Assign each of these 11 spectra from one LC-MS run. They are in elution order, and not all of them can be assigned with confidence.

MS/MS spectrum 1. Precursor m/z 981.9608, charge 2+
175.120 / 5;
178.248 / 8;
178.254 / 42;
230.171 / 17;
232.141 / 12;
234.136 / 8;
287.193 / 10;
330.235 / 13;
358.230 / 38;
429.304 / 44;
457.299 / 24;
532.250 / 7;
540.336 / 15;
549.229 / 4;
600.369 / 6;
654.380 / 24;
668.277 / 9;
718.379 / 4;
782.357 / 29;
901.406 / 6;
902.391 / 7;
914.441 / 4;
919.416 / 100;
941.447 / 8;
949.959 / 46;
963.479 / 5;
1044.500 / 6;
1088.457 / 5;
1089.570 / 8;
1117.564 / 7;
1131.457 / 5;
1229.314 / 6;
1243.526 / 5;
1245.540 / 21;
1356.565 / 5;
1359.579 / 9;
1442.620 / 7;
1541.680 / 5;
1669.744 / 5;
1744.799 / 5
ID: [+229.1629]-GAVM[+15.9949]NPNDHPH[+15.9949]GGGEGR
Confidence in the match: 0.60
Other possibilities: [+229.1629]-GAVM[+15.9949]NPNDHP[+15.9949]HGGGEGR (0.15)
Peak assignments (top candidate): y1 at 175.120, y2 at 232.141, y6 at 532.250, y8 at 782.357, y9 at 919.416, y12 at 1245.540, y13 at 1359.579, b1 at 287.193, b2 at 358.230, b3 at 457.299, b5 at 718.379, b8 at 1044.500, y7-NH3 at 668.277, y9-H2O at 901.406, y9-NH3 at 902.391, y11-NH3 at 1131.457, y14-CH4SO at 1442.620, y15-CH4SO at 1541.680, b4-CH4SO at 540.336, b5-CH4SO at 654.380, b9-CH4SO at 1117.564, a2 at 330.235, a3 at 429.304, parent-CH4SO²⁺ at 949.959, whole tag at 230.171

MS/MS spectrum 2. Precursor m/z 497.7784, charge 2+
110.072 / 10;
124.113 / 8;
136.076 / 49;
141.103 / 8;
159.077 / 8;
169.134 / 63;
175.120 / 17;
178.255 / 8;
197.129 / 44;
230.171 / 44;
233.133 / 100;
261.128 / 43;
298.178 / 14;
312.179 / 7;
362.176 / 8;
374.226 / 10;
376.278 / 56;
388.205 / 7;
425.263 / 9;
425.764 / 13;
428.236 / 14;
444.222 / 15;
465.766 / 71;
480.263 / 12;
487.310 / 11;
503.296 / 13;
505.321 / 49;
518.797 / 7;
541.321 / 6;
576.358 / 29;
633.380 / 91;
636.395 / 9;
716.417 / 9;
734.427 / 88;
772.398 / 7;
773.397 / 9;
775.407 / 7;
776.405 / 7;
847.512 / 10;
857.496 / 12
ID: M[+15.9949]LTGAEK[+229.1629]
Confidence in the match: 0.99
Mods: oxidation on M1 and a TMT 6/10/11-plex tag on K7
Elemental formula: C39[13C]4H76N9[15N]O14S
Peak assignments: y1 at 376.278, y2 at 505.321, y3 at 576.358, y4 at 633.380, y5 at 734.427, y6 at 847.512, b2 at 261.128, b3 at 362.176, y2-H2O at 487.310, y5-H2O at 716.417, b2-CH4SO at 197.129, b3-CH4SO at 298.178, a2 at 233.133, int. TG at 159.077, whole tag at 230.171

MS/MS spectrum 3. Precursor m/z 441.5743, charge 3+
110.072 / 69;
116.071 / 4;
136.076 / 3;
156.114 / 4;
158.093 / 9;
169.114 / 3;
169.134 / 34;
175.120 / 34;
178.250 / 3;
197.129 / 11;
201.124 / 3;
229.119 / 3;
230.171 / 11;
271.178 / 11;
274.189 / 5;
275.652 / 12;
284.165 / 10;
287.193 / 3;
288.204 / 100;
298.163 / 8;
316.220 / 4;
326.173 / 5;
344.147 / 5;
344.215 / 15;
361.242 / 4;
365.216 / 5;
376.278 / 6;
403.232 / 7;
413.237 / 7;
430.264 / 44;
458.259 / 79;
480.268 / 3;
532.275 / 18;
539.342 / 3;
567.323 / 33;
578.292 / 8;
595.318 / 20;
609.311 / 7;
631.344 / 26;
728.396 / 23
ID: [+229.1629]-GGNHPVQ[+0.9840]DLR
Confidence in the match: 0.99
Mods: a TMT 6/10/11-plex tag on the N-terminus and deamidation on Q7
Elemental formula: C53[13C]4H92N17[15N]O18
Peak assignments: y1 at 175.120, y2 at 288.204, y3 at 403.232, y4 at 532.275, y5 at 631.344, y6 at 728.396, b1 at 287.193, b2 at 344.215, b3 at 458.259, b4 at 595.318, b4²⁺ at 298.163, y1-NH3 at 158.093, y2-NH3 at 271.178, b4-NH3 at 578.292, a2 at 316.220, a3 at 430.264, a4 at 567.323, int. PV-CO at 169.134, int. PV at 197.129, int. VQ[+0.9840]-CO at 201.124, int. VQ[+0.9840] at 229.119, int. PVQ[+0.9840] at 326.173, int. VQ[+0.9840]D at 344.147, immonium H at 110.072, whole tag at 230.171

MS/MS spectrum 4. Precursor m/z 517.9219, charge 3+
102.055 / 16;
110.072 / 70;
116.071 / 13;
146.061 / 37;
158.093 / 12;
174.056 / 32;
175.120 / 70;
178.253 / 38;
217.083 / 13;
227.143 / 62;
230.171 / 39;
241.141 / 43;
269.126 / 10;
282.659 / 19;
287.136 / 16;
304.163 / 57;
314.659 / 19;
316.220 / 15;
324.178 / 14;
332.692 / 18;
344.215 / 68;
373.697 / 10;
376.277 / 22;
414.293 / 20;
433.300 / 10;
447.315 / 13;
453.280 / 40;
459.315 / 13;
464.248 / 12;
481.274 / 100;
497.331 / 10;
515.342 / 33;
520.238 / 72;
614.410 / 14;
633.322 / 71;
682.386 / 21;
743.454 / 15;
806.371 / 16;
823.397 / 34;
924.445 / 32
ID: [+229.1629]-NHM[+15.9949]TW[+3.9949]LSEER
Confidence in the match: 0.90
Mods: a TMT 6/10/11-plex tag on the N-terminus, oxidation on M3 and oxidation to kynurenine on W5
Elemental formula: C62[13C]4H103N18[15N]O22S
Peak assignments: y1 at 175.120, y2 at 304.163, y4 at 520.238, y5 at 633.322, y6 at 823.397, y7 at 924.445, b1 at 344.215, b2 at 481.274, b2²⁺ at 241.141, b3²⁺ at 314.659, y1-NH3 at 158.093, y2-NH3 at 287.136, y6-NH3 at 806.371, b2-NH3 at 464.248, a1 at 316.220, a2 at 453.280, int. SE at 217.083, immonium E at 102.055, immonium H at 110.072, whole tag at 230.171

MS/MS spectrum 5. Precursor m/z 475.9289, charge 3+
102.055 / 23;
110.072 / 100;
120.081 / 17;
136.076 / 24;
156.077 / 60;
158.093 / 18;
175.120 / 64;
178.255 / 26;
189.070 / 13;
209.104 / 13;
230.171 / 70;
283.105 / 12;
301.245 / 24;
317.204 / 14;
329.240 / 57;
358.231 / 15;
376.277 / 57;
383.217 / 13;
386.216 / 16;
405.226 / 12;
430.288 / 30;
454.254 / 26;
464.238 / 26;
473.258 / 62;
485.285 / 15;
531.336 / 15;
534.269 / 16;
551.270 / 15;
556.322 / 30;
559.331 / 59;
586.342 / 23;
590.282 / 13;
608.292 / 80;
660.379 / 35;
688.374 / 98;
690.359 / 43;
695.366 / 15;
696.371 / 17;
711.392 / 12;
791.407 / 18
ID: [+229.1629]-QDIQ[+0.9840]GSIAHAR
Confidence in the match: 0.95
Mods: a TMT 6/10/11-plex tag on the N-terminus and deamidation on Q4
Elemental formula: C57[13C]4H101N18[15N]O20
Peak assignments: y1 at 175.120, y3 at 383.217, y4 at 454.254, y7 at 711.392, b1 at 358.231, b2 at 473.258, b3 at 586.342, y1-NH3 at 158.093, immonium H at 110.072, whole tag at 230.171

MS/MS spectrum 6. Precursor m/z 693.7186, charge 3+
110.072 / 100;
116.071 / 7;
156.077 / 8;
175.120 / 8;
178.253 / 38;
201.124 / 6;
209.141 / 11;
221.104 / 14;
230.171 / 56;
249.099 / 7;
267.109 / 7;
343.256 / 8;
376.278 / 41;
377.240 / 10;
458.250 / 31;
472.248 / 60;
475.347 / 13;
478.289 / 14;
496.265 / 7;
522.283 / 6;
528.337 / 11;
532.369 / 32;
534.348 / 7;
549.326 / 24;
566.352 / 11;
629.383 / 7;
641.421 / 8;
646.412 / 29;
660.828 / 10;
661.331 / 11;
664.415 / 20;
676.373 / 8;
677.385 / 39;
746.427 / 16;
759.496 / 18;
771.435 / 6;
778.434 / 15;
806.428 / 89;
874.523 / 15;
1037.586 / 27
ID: [+229.1629]-FTAQQ[+0.9840]HVYDINGVK[+229.1629]
Confidence in the match: 0.98
Mods: a TMT 6/10/11-plex tag on the N-terminus, deamidation on Q5 and a TMT 6/10/11-plex tag on K14
Elemental formula: C89[13C]8H149N21[15N]2O27
Peak assignments: y1 at 376.278, y2 at 475.347, y3 at 532.369, y4 at 646.412, y5 at 759.496, y6 at 874.523, y7 at 1037.586, b1 at 377.240, b2 at 478.289, b3 at 549.326, b4 at 677.385, b5 at 806.428, b6²⁺ at 472.248, b9²⁺ at 660.828, y4-NH3 at 629.383, a5 at 778.434, int. Q[+0.9840]H at 267.109, immonium H at 110.072, whole tag at 230.171, b9²⁺ iso1 at 661.331

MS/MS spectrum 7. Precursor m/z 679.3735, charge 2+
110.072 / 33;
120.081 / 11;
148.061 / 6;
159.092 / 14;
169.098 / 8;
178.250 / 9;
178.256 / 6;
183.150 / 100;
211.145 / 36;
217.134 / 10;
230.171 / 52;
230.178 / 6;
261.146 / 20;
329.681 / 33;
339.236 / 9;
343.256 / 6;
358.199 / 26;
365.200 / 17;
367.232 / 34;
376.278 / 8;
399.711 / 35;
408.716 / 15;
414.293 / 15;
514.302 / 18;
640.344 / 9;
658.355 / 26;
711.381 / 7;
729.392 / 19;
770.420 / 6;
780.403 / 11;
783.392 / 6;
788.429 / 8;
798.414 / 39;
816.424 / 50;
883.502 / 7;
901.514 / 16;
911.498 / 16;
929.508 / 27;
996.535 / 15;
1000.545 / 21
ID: no reliable match

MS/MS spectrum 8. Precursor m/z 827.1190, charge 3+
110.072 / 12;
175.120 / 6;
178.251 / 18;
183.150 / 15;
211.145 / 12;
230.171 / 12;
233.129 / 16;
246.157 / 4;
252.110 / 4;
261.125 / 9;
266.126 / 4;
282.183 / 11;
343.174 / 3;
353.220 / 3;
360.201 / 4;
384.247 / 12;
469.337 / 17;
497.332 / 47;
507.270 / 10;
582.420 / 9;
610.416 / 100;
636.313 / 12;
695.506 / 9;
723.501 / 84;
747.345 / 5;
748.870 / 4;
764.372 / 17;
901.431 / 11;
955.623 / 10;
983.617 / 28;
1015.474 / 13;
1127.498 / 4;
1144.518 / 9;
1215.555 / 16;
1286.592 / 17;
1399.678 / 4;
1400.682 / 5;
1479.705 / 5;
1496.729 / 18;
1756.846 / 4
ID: [+229.1629]-PGILIPYPLAAENHQEFNAR
Confidence in the match: 0.99
Mods: a TMT 6/10/11-plex tag on the N-terminus
Elemental formula: C111[13C]4H176N29[15N]O31
Peak assignments: y1 at 175.120, y2 at 246.157, y3 at 360.201, y4 at 507.270, y5 at 636.313, y6 at 764.372, y7 at 901.431, y8 at 1015.474, y9 at 1144.518, y10 at 1215.555, y11 at 1286.592, y12 at 1399.678, y13 at 1496.729, y13²⁺ at 748.870, y15 at 1756.846, b2 at 384.247, b3 at 497.332, b4 at 610.416, b5 at 723.501, b7 at 983.617, y3-NH3 at 343.174, y6-NH3 at 747.345, y9-NH3 at 1127.498, y13-NH3 at 1479.705, a3 at 469.337, a4 at 582.420, a5 at 695.506, a7 at 955.623, int. IP-CO at 183.150, int. IP at 211.145, int. PY-CO at 233.129, int. NH at 252.110, int. PY at 261.125, int. HQ at 266.126, int. PLA at 282.183, int. PLAA at 353.220, immonium H at 110.072, whole tag at 230.171, y12 iso1 at 1400.682

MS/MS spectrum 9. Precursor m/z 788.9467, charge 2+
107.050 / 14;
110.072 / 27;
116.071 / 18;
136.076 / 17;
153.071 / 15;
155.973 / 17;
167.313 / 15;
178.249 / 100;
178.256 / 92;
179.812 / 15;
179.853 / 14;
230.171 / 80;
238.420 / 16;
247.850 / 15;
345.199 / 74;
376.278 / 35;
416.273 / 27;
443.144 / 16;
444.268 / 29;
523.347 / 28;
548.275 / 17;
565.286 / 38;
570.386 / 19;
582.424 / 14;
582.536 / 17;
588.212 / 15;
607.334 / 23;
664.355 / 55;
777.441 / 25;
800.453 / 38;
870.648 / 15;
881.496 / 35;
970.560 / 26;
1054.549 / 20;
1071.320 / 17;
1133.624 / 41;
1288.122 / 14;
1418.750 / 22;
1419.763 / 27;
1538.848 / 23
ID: [+229.1629]-DVYGISW[+3.9949]FK[+229.1629]
Confidence in the match: 0.90
Mods: a TMT 6/10/11-plex tag on the N-terminus, oxidation to kynurenine on W7 and a TMT 6/10/11-plex tag on K9
Elemental formula: C70[13C]8H115N13[15N]2O19
Peak assignments: y1 at 376.278, y2 at 523.347, y4 at 800.453, y6 at 970.560, y7 at 1133.624, b1 at 345.199, b2 at 444.268, b3 at 607.334, b4 at 664.355, b5 at 777.441, b7 at 1054.549, a2 at 416.273, immonium Y at 136.076, whole tag at 230.171

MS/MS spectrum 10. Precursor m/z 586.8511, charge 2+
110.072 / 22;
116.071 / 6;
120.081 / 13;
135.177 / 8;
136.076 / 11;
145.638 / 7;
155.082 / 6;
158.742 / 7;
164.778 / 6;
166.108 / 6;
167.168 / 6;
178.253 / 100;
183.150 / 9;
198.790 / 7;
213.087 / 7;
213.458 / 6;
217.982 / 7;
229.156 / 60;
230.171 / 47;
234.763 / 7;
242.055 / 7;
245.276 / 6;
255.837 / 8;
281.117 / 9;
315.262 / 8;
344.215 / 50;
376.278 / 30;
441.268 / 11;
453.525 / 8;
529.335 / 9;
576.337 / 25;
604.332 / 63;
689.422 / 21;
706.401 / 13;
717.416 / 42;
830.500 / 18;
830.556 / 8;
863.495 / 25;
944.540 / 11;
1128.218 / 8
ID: [+229.1629]-NPYIINPL
Confidence in the match: 0.99
Mods: a TMT 6/10/11-plex tag on the N-terminus
Elemental formula: C53[13C]4H90N11[15N]O14
Specificity: one end was not made by the enzyme
Peak assignments: y2 at 229.156, b1 at 344.215, b2 at 441.268, b3 at 604.332, b4 at 717.416, b5 at 830.500, b6 at 944.540, a3 at 576.337, a4 at 689.422, immonium Y at 136.076, whole tag at 230.171

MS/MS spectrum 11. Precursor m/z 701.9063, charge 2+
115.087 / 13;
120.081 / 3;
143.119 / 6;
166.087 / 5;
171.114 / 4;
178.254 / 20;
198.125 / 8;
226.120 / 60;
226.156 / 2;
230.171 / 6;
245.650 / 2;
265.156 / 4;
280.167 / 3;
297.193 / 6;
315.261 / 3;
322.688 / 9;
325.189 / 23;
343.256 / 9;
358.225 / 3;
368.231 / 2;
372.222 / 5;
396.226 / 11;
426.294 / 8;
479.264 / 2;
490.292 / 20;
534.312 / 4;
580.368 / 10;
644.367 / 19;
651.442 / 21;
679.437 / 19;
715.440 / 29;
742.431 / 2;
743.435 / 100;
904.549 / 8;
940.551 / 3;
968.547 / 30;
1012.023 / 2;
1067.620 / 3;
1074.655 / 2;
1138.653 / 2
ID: [+229.1629]-LM[+15.9949]PGVPQVAVF
Confidence in the match: 0.98
Mods: a TMT 6/10/11-plex tag on the N-terminus and oxidation on M2
Elemental formula: C63[13C]4H108N13[15N]O16S
Specificity: one end was not made by the enzyme
Peak assignments: y1 at 166.087, y2 at 265.156, b1 at 343.256, b2 at 490.292, b4 at 644.367, b5 at 743.435, b7 at 968.547, b8 at 1067.620, b9 at 1138.653, b2-CH4SO at 426.294, b4-CH4SO at 580.368, b5-CH4SO at 679.437, b7-CH4SO at 904.549, b9-CH4SO at 1074.655, a1 at 315.261, a5 at 715.440, a7 at 940.551, int. VPQ at 325.189, int. PQVA at 396.226, int. PGVPQ at 479.264, immonium F at 120.081, whole tag at 230.171

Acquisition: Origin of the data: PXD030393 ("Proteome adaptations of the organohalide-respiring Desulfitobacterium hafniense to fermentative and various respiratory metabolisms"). Species of origin: Desulfitobacterium hafniense DCB-2. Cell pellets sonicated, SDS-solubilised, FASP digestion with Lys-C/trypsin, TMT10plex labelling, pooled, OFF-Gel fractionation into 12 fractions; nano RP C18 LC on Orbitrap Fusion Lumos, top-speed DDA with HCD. Sample details: strain: DCB-2; material: cells; extract: OFF-Gel peptide fraction; fraction: 05. Digestion protease: trypsin. The instrument was Orbitrap Fusion Lumos, and the fragmentation method was HCD.